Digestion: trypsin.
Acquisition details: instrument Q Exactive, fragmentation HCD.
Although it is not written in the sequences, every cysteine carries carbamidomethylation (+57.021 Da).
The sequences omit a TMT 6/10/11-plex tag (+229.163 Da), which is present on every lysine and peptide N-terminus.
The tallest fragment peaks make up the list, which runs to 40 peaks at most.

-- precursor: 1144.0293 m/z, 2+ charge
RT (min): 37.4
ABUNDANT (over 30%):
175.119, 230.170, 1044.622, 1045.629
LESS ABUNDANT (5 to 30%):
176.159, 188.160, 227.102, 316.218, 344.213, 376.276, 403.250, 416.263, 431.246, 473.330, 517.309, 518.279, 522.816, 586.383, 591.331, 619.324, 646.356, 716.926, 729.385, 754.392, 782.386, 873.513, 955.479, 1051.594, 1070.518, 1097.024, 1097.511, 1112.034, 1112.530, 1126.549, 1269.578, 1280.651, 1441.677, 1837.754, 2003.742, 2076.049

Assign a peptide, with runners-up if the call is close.
NSSTYWEGNPEM[Oxidation]ETLQR [99%]

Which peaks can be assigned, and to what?
175.119 -> y1; 230.170 -> whole tag; 316.218 -> a1; 344.213 -> b1; 403.250 -> a2; 416.263 -> y3; 431.246 -> b2; 517.309 -> y4; 518.279 -> b3; 591.331 -> a4; 619.324 -> b4; 646.356 -> y5; 729.385 -> y6-CH4SO; 754.392 -> a5; 782.386 -> b5; 955.479 -> y8-CH4SO; 1097.511 -> b7; 1112.034 -> precursor-CH4SO++; 1112.530 -> precursor-CH4SO++ iso1; 1126.549 -> y10-CH4SO; 1441.677 -> y12-CH4SO